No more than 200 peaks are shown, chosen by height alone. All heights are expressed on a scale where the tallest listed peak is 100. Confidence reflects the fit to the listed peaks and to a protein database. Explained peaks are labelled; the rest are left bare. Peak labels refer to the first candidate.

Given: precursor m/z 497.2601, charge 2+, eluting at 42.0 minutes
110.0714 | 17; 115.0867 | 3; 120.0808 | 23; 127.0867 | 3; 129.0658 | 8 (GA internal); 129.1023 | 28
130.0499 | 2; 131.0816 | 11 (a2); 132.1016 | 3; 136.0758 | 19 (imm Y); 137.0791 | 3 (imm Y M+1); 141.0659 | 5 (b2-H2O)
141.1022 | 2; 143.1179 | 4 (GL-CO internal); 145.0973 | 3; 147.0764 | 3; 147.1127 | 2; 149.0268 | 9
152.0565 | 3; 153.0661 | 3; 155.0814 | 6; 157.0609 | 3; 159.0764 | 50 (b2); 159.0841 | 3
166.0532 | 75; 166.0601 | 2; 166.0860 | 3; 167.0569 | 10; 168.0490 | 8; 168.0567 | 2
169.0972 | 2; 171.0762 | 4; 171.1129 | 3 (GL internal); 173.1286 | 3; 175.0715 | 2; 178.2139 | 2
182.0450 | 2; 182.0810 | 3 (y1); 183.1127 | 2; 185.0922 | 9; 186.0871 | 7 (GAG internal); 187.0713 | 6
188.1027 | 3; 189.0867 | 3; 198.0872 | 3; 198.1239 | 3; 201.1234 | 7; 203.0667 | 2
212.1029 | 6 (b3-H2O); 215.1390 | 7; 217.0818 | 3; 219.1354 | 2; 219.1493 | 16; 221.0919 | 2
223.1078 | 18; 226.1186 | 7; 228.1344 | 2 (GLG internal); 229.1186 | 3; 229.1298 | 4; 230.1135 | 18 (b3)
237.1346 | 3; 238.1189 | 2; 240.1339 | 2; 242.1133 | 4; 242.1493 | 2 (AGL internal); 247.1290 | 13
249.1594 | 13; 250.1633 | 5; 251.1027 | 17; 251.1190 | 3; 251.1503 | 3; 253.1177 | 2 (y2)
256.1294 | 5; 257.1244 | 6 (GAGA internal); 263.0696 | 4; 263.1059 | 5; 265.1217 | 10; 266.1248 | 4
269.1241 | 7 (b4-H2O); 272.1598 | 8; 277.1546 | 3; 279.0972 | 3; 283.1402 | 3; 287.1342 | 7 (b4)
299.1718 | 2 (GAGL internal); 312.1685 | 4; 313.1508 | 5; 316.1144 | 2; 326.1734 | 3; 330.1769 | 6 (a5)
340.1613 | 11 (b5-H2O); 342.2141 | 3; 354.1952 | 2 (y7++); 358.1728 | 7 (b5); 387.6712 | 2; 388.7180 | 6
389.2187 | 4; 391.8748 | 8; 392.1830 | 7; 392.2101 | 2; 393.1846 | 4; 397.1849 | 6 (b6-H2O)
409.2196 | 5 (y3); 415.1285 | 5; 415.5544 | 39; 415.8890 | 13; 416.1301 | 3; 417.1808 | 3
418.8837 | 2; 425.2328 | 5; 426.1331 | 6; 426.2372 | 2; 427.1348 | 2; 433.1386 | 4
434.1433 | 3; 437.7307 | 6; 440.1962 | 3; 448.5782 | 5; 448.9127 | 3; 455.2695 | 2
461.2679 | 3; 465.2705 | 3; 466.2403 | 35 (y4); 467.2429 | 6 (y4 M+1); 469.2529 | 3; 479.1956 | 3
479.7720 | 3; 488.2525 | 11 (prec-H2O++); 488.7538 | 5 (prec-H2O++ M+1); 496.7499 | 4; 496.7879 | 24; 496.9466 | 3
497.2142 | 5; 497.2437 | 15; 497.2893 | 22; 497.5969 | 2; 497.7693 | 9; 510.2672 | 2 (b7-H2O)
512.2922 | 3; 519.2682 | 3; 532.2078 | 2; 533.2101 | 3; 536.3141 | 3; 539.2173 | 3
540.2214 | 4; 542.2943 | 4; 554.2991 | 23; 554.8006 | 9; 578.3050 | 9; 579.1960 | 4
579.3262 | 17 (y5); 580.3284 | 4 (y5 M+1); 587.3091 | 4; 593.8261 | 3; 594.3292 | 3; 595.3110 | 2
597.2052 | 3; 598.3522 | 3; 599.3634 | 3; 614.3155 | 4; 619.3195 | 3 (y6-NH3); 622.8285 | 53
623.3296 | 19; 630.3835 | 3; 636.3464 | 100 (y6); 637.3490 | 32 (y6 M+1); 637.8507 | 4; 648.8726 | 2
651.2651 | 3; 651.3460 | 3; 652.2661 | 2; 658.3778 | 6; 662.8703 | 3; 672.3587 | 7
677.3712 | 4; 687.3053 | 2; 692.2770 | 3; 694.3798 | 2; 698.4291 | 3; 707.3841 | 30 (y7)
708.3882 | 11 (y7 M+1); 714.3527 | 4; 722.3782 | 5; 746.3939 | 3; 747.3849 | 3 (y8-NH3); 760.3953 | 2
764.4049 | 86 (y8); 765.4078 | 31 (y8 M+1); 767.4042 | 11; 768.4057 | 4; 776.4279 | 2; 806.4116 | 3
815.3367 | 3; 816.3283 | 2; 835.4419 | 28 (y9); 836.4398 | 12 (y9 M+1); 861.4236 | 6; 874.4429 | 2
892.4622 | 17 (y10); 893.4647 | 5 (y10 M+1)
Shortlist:
1. TGAGAGLGRAY, probability 99%
Calculated mass: 992.5039 Da
Error: +1.7 ppm
Backbone bonds with an ion: 10 of 10
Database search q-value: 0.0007
From protein: Peroxisomal multifunctional enzyme type 2 (HSD17B4, P51659)
Location: 15-25
Species: Homo sapiens
Precursor neutral mass: 992.506 Da
Residues whose order the peaks leave open: none

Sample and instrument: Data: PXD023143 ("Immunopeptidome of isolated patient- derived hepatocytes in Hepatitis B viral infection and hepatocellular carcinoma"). Taxon: Homo sapiens. Recorded for this sample: extract: HLA-I bound peptides (immunoprecipitation). Data were acquired on peptides that had not been treated with a protease. Instrument and fragmentation method: Orbitrap Fusion Lumos, HCD.